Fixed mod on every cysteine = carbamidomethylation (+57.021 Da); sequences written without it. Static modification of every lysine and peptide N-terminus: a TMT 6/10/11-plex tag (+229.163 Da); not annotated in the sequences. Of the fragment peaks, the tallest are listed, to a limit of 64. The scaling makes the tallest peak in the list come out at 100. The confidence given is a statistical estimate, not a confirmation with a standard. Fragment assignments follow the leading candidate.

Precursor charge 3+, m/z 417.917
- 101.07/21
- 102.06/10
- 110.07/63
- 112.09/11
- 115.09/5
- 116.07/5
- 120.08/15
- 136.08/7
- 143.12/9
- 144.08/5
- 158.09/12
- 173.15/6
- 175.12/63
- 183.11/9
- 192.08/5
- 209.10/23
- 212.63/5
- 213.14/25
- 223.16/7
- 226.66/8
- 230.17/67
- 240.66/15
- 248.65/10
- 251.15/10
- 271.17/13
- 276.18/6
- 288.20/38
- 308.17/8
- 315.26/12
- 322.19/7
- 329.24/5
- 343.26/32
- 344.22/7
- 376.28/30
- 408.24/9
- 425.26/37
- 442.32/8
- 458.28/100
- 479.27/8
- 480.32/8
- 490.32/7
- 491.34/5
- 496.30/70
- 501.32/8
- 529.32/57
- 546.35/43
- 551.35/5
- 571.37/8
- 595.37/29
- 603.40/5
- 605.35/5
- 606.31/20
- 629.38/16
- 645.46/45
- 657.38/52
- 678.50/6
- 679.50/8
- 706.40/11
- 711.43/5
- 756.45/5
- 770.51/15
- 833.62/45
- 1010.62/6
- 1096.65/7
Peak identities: 175.12: y1 +R | 288.20: y2 +L | 425.26: y3 +H | 213.14: y3²⁺ | 496.30: y4 +A | 248.65: y4²⁺ | 595.37: y5 +V | 343.26: b1 +L | 458.28: b2 +D | 529.32: b3 +A | 657.38: b4 +Q | 756.45: b5 +V | 158.09: y1-NH3 | 271.17: y2-NH3 | 408.24: y3-NH3 | 479.27: y4-NH3 | 706.40: y6-NH3 | 315.26: a1 | 501.32: a3 | 629.38: a4 | 209.10: int. AH | 223.16: int. HL-CO | 251.15: int. HL | 308.17: int. VAH | 322.19: int. AHL | 101.07: imm(Q) | 110.07: imm(H) | 112.09: imm(R-NH3) | 230.17: whole tag
Sequence: LDAQVAHLR [0.99]
Theoretical neutral mass: 1250.7298 Da
Matched intensity: 67%
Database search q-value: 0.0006
Residues whose order the peaks leave open: none

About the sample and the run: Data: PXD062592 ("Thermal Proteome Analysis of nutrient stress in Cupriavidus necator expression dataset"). The sample was sourced from Cupriavidus necator H16. Conditions of this sample: strain: H16; material: cells. Proteins were subjected to digestion with trypsin. The measurements were made on Q Exactive. Fragments with a clear isotope pattern were recalculated as singly charged ions.